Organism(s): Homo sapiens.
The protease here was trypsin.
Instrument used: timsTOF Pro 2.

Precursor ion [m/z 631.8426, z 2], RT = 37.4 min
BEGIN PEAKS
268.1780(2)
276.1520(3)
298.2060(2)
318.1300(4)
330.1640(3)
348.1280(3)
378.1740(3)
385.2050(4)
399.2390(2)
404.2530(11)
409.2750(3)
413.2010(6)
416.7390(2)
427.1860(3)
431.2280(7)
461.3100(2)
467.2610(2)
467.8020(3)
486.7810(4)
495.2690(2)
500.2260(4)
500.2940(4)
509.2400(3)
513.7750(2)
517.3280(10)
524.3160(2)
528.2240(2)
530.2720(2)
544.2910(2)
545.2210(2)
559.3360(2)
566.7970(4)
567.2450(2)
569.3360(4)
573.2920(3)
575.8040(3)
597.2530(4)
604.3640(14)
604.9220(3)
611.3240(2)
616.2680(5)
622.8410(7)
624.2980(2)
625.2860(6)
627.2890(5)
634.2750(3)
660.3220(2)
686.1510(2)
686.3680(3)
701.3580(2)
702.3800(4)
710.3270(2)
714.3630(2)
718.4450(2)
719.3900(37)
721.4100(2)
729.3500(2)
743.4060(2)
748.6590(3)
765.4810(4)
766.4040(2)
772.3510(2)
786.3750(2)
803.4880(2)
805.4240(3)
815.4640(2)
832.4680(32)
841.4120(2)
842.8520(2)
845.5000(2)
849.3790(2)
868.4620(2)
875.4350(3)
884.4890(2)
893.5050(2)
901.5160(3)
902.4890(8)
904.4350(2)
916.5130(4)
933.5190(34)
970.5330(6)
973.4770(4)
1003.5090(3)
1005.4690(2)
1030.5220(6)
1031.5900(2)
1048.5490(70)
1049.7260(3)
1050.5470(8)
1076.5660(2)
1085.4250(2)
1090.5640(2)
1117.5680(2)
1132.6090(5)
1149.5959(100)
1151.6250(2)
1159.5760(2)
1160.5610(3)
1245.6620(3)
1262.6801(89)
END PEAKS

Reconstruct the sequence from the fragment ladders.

The uncharged mass of the precursor at m/z 631.8426 (2+) is 1261.671 Da.

y ladder (C-terminus first), start = water + proton (19.018):
y2 276.1520: +257.1342 = perhaps A + W, or E + K, or R + T (order unknown)
y3 404.2530: +128.1010 = K
y4 517.3280: +113.0750 = L/I
y5 604.3640: +87.0360 = S
y6 719.3900: +115.0260 = D
y7 832.4680: +113.0780 = L/I
y8 933.5190: +101.0510 = T
y9 1048.5490: +115.0300 = D
y10 1149.5959: +101.0469 = T
Spacing between the final y ion and MH+: 113.08 = L/I

b fragments, read from the N-terminus, starting with one proton (1.007):
b? 330.1640: +329.1567 = an unread stretch
b? 544.2910: +214.1270 = perhaps L/I + T (order unknown)

Putting the steps together: LTDTLDSLK<257.1342>. This is not a full sequence. Any L could be I.

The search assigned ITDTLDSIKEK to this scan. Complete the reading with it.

257.1342 = EK (calculated 257.138)
Total: 1261.677 Da calculated, 1261.671 Da from the precursor.

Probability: 99%
Peak labels:
m/z 1149.5959: y10
m/z 1262.6801: precursor
m/z 1048.5490: y9
m/z 719.3900: y6
m/z 933.5190: y8
m/z 832.4680: y7
m/z 604.3640: y5
m/z 404.2530: y3
m/z 517.3280: y4
m/z 622.8410: precursor-H2O^2
m/z 1030.5220: y9-H2O
m/z 413.2010: b4-H2O
m/z 318.1300: internal-TDT
m/z 916.5130: y8-NH3
m/z 566.7970: y10-NH3^2
m/z 330.1640: b3
m/z 276.1520: y2
m/z 467.2610: y8^2
m/z 416.7390: y7^2
m/z 841.4120: b8-H2O
m/z 815.4640: y7-NH3
m/z 544.2910: b5